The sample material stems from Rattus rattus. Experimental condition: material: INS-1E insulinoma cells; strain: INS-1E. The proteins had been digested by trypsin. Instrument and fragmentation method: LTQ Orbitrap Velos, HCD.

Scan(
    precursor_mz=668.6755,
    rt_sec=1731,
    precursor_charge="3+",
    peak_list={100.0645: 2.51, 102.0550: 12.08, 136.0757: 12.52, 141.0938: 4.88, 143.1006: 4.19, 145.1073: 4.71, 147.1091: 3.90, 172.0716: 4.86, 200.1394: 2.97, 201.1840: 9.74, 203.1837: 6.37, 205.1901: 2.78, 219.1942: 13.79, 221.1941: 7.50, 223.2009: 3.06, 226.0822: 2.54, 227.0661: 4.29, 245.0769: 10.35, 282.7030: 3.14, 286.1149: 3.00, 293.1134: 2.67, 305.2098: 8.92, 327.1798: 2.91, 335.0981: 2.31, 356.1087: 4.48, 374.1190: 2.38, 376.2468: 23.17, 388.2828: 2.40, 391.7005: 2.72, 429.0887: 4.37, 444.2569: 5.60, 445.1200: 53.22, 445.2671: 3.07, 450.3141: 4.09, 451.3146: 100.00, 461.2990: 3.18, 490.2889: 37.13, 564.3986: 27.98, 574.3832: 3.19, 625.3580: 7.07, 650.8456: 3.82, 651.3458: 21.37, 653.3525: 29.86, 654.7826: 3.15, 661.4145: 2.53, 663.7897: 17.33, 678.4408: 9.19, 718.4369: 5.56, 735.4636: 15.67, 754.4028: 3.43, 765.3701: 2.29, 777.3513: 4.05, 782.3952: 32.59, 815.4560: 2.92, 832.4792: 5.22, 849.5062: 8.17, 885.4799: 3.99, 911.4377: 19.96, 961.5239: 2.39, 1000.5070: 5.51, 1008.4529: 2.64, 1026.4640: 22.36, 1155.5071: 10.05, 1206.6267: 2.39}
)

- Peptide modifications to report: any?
  Yes. The peptide carries the following: an iTRAQ 8-plex tag on the N-terminus and an iTRAQ 8-plex tag on K12.

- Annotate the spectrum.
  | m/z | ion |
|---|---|
| 451.3146 | y1 +K(+304.21) |
| 564.3986 | y2 +I |
| 282.7030 | y2^2 |
| 678.4408 | y3 +N |
| 735.4636 | y4 +G |
| 849.5062 | y5 +N |
| 376.2468 | b1 +(+304.21)-A |
| 490.2889 | b2 +N |
| 653.3525 | b3 +Y |
| 782.3952 | b4 +E |
| 911.4377 | b5 +E |
| 1026.4640 | b6 +D |
| 1155.5071 | b7 +E |
| 661.4145 | y3-17 |
| 718.4369 | y4-17 |
| 832.4792 | y5-17 |
| 961.5239 | y6-17 |
| 765.3701 | b4-17 |
| 1008.4529 | b6-18 |
| 625.3580 | a3 |
| 754.4028 | a4 |
| 172.0716 | internal-NG |
| 227.0661 | internal-ED-18 |
| 245.0769 | internal-ED |
| 286.1149 | internal-NGN |
| 293.1134 | internal-YE |
| 356.1087 | internal-EED-18 |
| 374.1190 | internal-EED |
| 102.0550 | imm. E |
| 136.0757 | imm. Y |
| 305.2098 | cleaved tag |

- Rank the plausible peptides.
  (+304.21)-ANYEEDENGNIK(+304.21)
Estimated confidence: secure, 99%

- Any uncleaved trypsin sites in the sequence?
  None were missed.

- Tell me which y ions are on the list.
  y1, y2, y3, y4 and y5.

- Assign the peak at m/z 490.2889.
  m/z 490.2889: b2, the first 2 residues (AN), charge 1+.